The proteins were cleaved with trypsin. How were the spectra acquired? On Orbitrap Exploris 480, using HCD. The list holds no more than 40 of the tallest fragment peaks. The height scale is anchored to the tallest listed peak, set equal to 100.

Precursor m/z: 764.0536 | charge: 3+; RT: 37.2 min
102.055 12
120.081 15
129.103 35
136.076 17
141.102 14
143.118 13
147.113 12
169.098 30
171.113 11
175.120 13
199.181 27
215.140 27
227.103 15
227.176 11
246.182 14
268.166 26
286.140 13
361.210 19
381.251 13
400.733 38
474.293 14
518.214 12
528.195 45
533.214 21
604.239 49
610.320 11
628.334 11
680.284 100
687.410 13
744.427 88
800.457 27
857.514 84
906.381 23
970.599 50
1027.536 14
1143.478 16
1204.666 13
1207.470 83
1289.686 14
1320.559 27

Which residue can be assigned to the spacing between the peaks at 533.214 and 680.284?
The peaks are 147.070 apart, matching phenylalanine (F) with residue mass 147.068.

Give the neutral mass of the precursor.
The m/z less the proton mass (1.00728), all multiplied by 3, is 2289.139 Da.

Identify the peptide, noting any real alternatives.
M[+15.9949]RNDFPEEGDIIIGNVIDVK
Certainty: 99%
Other possibilities: none

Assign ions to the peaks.
147.113	y1
246.182	y2
361.210	y3
474.293	y4
687.410	y6
744.427	y7
857.514	y8
970.599	y9
533.214	b4
680.284	b5
906.381	b7
518.214	b8++
1207.470	b10
604.239	b10++
1320.559	b11
129.103	y1-H2O
1143.478	b10-CH4SO
143.118	internal IG-CO
171.113	internal IG
199.181	internal II-CO
227.103	internal PE
227.176	internal II
286.140	internal GDI
528.195	internal PEEGD
102.055	Imm-E
120.081	Imm-F